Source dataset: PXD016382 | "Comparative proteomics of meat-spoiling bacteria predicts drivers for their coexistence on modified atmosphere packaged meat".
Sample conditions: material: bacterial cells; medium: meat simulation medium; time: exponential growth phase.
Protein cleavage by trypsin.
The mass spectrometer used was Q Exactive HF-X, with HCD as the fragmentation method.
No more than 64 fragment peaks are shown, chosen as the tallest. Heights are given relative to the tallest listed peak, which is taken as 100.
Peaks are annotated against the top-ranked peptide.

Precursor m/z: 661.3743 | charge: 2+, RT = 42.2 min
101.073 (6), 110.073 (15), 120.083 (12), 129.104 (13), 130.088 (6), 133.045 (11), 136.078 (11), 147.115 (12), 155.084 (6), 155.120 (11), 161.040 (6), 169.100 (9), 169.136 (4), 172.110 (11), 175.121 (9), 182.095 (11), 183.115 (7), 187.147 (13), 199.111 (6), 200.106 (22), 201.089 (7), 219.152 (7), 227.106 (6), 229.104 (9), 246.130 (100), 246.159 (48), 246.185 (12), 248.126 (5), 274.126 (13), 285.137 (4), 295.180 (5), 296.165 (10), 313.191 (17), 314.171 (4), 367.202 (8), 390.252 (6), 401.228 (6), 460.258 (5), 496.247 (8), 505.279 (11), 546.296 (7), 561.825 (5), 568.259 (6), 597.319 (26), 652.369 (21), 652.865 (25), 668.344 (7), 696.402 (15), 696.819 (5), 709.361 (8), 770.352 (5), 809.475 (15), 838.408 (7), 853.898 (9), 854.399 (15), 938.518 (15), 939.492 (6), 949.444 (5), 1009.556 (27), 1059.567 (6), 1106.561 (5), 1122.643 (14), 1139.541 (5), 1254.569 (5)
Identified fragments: 175.121 -> y1 +R, 246.159 -> y2 +A, 460.258 -> y4 +VD, 597.319 -> y5 +H, 809.475 -> y7 +LV, 938.518 -> y8 +E, 1009.556 -> y9 +A, 505.279 -> y9²⁺, 1122.643 -> y10 +I, 561.825 -> y10²⁺, 200.106 -> b2 +QA, 313.191 -> b3 +I, 182.095 -> b2-H2O, 295.180 -> b3-H2O, 296.165 -> b3-NH3, 367.202 -> b4-NH3, 496.247 -> b5-NH3, 1059.567 -> b10-NH3, 101.073 -> a1, 172.110 -> a2, 652.369 -> parent-H2O²⁺, 652.865 -> parent-NH3²⁺, 201.089 -> AE internal, 110.073 -> immonium H
First choice: QAIAELVHVDAR
Conf.: very strong
Modifications: none
Formula: C57H96N18O18
Calculated monoisotopic mass: 1320.7150 Da
Share of listed intensity explained: 46%
Bonds covered: 8 of 11
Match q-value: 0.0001
From protein: L-lactate dehydrogenase (ldh, A0AAW8RA11)
Residues: 160-171
Organism: Carnobacterium divergens
Measured neutral mass: 1320.734 Da